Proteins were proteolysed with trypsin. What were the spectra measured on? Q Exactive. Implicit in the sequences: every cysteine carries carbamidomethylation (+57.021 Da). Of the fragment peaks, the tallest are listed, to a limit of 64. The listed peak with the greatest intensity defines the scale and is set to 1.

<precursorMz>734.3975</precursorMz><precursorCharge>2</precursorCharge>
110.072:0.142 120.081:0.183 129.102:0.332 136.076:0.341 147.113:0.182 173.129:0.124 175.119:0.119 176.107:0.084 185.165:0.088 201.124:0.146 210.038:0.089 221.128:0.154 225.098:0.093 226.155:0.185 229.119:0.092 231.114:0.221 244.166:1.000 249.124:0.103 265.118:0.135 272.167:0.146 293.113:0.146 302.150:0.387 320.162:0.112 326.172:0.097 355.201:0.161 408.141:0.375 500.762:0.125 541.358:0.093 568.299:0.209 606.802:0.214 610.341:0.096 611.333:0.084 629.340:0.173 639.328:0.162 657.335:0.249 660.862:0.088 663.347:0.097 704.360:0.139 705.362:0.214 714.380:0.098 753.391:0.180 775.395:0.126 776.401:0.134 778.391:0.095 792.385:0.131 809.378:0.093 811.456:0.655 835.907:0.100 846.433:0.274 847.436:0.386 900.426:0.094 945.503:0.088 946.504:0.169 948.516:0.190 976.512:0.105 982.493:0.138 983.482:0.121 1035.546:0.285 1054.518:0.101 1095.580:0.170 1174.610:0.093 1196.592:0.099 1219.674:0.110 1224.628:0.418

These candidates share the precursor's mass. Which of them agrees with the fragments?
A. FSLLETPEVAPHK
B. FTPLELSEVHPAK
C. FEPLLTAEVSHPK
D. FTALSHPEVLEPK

D: FTALSHPEVLEPK. Ion types: b and y; matched: 2 for A, 5 for B, 4 for C and 14 for D.

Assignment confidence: very high, 99%
Labelled peaks: 147.11: y1, 244.17: y2, 811.46: y7, 948.52: y8, 1035.55: y9, 1219.67: y11, 610.34: y11 2+, 660.86: y12 2+, 249.12: b2, 320.16: b3, 657.34: b6, 982.49: b9, 1095.58: b10, 1224.63: b11, 129.10: y1-H2O, 226.16: y2-H2O, 355.20: y3-H2O, 231.11: b2-H2O, 302.15: b3-H2O, 639.33: b6-H2O, 221.13: a2, 629.34: a6, 173.13: internal LS-CO, 201.12: internal LS, 225.10: internal SH, 229.12: internal EV, 326.17: internal PEV, 568.30: internal PEVLE, 110.07: Imm-H, 120.08: Imm-F